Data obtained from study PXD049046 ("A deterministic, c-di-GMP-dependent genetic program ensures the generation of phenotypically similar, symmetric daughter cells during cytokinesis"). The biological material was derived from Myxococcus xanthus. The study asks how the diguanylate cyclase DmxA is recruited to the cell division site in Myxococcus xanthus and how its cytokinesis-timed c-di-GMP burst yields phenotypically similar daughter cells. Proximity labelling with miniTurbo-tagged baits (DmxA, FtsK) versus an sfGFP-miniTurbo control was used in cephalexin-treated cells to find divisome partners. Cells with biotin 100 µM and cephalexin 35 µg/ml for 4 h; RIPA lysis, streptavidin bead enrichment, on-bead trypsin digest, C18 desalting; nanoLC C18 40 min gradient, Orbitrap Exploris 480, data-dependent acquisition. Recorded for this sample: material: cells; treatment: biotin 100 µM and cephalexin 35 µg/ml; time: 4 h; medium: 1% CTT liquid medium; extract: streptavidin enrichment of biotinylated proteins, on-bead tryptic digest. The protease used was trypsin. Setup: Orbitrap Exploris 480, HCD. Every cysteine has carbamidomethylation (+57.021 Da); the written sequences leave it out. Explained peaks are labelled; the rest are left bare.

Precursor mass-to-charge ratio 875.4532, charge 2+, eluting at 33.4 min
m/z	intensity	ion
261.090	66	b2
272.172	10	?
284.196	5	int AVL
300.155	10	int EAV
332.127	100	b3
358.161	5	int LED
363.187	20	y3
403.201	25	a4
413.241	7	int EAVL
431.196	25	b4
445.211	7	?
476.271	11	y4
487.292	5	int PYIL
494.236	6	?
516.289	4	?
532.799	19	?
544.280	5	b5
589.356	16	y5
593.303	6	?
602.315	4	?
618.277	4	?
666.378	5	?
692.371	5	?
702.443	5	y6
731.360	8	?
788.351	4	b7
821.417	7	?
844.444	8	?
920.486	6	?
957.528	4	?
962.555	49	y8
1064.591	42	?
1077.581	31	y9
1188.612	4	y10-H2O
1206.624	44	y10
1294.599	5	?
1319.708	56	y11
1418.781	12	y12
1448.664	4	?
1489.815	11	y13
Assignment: MEAVLEDPYILISEK
Assignment confidence: 99%
Other candidates: nothing close
Calculated mass: 1748.8906 Da
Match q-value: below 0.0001
From protein: Chaperonin GroEL 1 (groEL1, Q1D3Y5)
Residues: 211-225
Species: Myxococcus xanthus
Precursor neutral mass: 1748.892 Da
Order not fixed by the main ion series: M1-E2, P8-Y9, S13-K15